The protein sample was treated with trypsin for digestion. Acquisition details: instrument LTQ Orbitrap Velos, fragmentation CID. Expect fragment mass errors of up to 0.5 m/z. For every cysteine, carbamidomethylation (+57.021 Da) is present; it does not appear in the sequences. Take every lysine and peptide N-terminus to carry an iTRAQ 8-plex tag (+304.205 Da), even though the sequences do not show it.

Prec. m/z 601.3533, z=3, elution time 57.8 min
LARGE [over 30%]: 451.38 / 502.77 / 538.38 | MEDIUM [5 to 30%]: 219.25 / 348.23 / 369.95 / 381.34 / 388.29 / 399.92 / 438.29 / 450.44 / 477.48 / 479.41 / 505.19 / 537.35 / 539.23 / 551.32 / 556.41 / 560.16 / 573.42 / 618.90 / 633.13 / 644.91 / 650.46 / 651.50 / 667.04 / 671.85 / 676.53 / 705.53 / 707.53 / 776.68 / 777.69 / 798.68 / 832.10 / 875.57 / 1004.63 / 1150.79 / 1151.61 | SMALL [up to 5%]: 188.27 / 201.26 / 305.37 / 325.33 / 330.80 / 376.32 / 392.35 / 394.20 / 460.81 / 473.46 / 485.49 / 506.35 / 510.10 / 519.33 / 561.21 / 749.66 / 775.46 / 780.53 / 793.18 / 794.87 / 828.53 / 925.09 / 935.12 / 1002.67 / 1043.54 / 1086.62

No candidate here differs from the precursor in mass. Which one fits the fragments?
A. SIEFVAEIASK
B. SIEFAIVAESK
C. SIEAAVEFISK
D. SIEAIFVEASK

C, sequence SIEAAVEFISK. Matched b and y fragment ions: 6 for A, 7 for B, 12 for C and 7 for D.

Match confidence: 99%
Fragment ions: {"y1 +K": 451.38, "y2 +S": 538.38, "y3 +I": 651.50, "y4 +F": 798.68, "y4^2": 399.92, "b1 +S": 392.35, "b4 +IEA": 705.53, "b6 +AV": 875.57, "b6^2": 438.29, "b7 +E": 1004.63, "b7^2": 502.77, "b8 +F": 1151.61, "b9^2 +I": 633.13, "b10^2 +S": 676.53, "y4-H2O": 780.53, "a2": 477.48, "y2 M+1": 539.23}